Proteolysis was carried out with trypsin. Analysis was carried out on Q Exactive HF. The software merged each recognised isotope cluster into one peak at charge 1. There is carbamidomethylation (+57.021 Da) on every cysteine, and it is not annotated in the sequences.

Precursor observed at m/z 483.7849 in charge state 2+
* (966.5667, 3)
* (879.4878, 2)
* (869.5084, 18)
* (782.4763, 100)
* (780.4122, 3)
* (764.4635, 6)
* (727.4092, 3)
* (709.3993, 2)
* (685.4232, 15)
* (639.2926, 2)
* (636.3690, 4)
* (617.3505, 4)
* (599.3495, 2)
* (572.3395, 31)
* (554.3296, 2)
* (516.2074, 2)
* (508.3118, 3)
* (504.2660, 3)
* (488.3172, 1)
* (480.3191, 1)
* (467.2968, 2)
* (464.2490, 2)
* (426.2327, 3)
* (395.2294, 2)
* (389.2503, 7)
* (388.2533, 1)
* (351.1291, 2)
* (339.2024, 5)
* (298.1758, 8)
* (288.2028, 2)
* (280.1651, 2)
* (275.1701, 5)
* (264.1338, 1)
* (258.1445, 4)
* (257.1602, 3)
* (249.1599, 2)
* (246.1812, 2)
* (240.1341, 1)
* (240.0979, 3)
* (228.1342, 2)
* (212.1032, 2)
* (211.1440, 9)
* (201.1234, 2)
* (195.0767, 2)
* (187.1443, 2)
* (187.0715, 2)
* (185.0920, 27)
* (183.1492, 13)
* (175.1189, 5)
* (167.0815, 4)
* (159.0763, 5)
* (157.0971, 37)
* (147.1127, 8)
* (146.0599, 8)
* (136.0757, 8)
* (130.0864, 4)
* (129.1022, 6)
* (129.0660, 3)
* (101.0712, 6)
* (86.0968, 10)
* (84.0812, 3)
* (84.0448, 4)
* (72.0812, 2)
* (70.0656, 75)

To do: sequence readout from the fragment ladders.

Precursor m/z 483.7849, charge 2+, neutral mass 965.555 Da.

y series, C-terminal end first, starting from the mass of water plus a proton (19.018):
y1 147.1127: +128.0949 = K
y2 275.1701: +128.0574 = Q
y3 388.2533: +113.0832 = L/I
y5 572.3395: +184.0862 = a gap, perhaps P + S
y6 685.4232: +113.0837 = L/I
y7 782.4763: +97.0531 = P
y8 869.5084: +87.0321 = S
The gap from the last y ion to the whole peptide (MH+) is 97.05, which corresponds to P

Reading the b ions from the N-terminus, with a proton (1.007) as the start:
b2 185.0920: +184.0847 = a gap, perhaps P + S
b4 395.2294: +210.1374 = a gap, perhaps L/I + P

What the steps support is PSPL(184.0862 Da)LQK; they leave the rest open. Read L as L or I.

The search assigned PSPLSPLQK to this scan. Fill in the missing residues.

- SP: calculated 184.085, observed 184.0862
Calculated mass 965.555 Da; observed 965.555 Da.

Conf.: very high, 99%
Fragment annotation: {"70.0656": "imm. P", "84.0448": "imm. Q-17", "84.0812": "imm. K-17", "86.0968": "imm. L/I", "101.0712": "imm. Q", "129.1022": "y1-18", "130.0864": "y1-17", "147.1127": "y1", "157.0971": "a2", "167.0815": "b2-18", "183.1492": "int PL-28", "185.0920": "b2", "201.1234": "int LS", "211.1440": "int PL", "257.1602": "y2-18", "258.1445": "y2-17", "264.1338": "b3-18", "275.1701": "y2", "280.1651": "int SPL-18", "298.1758": "int SPL", "339.2024": "int PLQ", "388.2533": "y3", "395.2294": "b4", "426.2327": "int SPLQ", "464.2490": "b5-18", "467.2968": "y4-18", "508.3118": "int PLSPL", "554.3296": "y5-18", "572.3395": "y5", "636.3690": "int PLSPLQ", "685.4232": "y6", "764.4635": "y7-18", "782.4763": "y7", "869.5084": "y8", "966.5667": "parent"}